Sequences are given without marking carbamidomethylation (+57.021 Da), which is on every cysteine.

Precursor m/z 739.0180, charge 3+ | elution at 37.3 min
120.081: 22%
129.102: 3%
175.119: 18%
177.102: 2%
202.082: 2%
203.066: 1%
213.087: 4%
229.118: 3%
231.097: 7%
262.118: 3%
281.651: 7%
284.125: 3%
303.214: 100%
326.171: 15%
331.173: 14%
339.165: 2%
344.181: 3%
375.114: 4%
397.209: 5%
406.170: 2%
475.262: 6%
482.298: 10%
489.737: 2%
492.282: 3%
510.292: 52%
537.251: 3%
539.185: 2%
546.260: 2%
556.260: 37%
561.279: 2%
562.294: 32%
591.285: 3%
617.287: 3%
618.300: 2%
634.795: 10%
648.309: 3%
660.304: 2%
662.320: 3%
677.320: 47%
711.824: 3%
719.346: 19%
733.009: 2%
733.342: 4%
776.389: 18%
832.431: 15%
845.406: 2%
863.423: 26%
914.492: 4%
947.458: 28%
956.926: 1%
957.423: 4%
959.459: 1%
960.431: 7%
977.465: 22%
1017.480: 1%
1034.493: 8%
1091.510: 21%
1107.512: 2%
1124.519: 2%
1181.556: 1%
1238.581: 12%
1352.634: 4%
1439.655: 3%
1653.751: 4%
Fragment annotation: 175.119 [y_1 +R], 303.214 [y_2 +K], 475.262 [y_4 +GD], 562.294 [y_5 +S], 281.651 [y_5²⁺], 677.320 [y_6 +D], 339.165 [y_6²⁺], 776.389 [y_7 +V], 863.423 [y_8 +S], 977.465 [y_9 +N], 1181.556 [y_11 +GF], 634.795 [y_12²⁺ +S], 331.173 [b_3 +SSR], 591.285 [b_5 +PY], 648.309 [b_6 +G], 719.346 [b_7 +A], 832.431 [b_8 +L], 947.458 [b_9 +D], 1034.493 [b_10 +S], 1091.510 [b_11 +G], 546.260 [b_11²⁺], 1238.581 [b_12 +F], 1352.634 [b_13 +N], 1439.655 [b_14 +S], 1653.751 [b_16 +VD], 956.926 [b_19²⁺ +SGD], 845.406 [y_8-H2O], 959.459 [y_9-H2O], 960.431 [y_9-NH3], 1107.512 [y_10-NH3], 537.251 [b_11-H2O²⁺], 711.824 [b_14-NH3²⁺], 733.009 [precursor-H2O³⁺], 733.342 [precursor-NH3³⁺], 202.082 [NS internal], 203.066 [DS internal], 229.118 [LD internal], 262.118 [FN internal], 375.114 [DSGD internal], 406.170 [SGFN internal], 120.081 [immonium F]
Suggested sequence: SSRPYGALDSGFNSVDSGDKR
Confidence: very high, 99%
Modifications: none
Molecular formula: C92H143N29O35
Theoretical neutral mass: 2214.0301 Da
Share of listed intensity explained: 74%
Protein: DISP complex protein LRCH3 (LRCH3, Q96II8)
Species: Homo sapiens
Precursor neutral mass: 2214.032 Da
Order not shown by the fragments: S1-R3, P4-Y5, G18-D19

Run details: Sample from Homo sapiens. Fragmented using HCD.